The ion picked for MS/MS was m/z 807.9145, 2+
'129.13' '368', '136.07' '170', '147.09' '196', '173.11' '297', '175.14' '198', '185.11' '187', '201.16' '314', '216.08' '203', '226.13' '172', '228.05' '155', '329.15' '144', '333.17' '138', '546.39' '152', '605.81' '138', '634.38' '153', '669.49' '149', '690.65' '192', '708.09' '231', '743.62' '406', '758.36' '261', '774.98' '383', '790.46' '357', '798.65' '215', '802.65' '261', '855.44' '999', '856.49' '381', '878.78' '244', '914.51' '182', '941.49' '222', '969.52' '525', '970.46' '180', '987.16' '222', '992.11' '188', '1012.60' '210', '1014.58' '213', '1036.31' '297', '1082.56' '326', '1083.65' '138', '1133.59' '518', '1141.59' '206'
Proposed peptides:
- SLFGQLNPPDADRGK (0.99)
Modifications: none
Mass error: -1.1 ppm
Intensity explained: 44%
Bond coverage: 9 of 14
Protein match: Protein AATF (Aatf, Q9JKX4)
Precursor neutral mass: 1613.814 Da
Explained peaks: 129.13 (y1-H2O) | 147.09 (y1) | 173.11 (a2) | 201.16 (b2) | 546.39 (y5) | 605.81 (y11 2+) | 634.38 (y12 2+) | 708.09 (y13 2+) | 758.36 (y7) | 855.44 (y8) | 856.49 (y8 isotope) | 969.52 (y9) | 970.46 (y9 isotope) | 1082.56 (y10) | 1083.65 (y10 isotope)

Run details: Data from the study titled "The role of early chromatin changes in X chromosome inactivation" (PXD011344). Species of origin: Mus musculus. Digest: trypsin. The fragmentation method was HCD, and the measurements were made on Orbitrap Fusion. Low-resolution MS/MS; allow 0.5 m/z on fragment masses.